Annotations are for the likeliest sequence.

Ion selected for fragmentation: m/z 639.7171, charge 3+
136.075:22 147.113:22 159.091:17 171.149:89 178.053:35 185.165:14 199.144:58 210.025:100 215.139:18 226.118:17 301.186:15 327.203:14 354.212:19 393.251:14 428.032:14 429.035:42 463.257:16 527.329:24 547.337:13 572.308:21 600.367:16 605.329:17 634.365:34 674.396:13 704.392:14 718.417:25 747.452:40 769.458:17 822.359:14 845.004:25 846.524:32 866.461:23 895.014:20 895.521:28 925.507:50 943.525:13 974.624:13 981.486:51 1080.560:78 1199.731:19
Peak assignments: 147.113 [y1] | 547.337 [y4] | 634.365 [y5] | 747.452 [y6] | 846.524 [y7] | 974.624 [y8] | 1199.731 [y10] | 600.367 [y10^2] | 895.014 [y15^2] | 718.417 [b6] | 943.525 [b8] | 925.507 [b8-18] | 463.257 [b8-18^2] | 354.212 [internal-PQK] | 895.521 [y15^2 isotope]
Proposed sequence: KTLVEFPQKVLSPFRK
Posterior probability: 99%
Alternative assignments: -
Modifications: none | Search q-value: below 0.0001 | Precursor neutral mass: 1916.129 Da
Further peaks fit a co-eluting peptide: VVVDSDSLAFVK [z=2] - 199.144 [b2] | 393.251 [y3] | 866.461 [y8] | 981.486 [y9] | 1080.560 [y10]

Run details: Organisms in this study: Homo sapiens and Mus musculus. The peptides come from proteins digested with trypsin. The mass spectrometer was Q Exactive.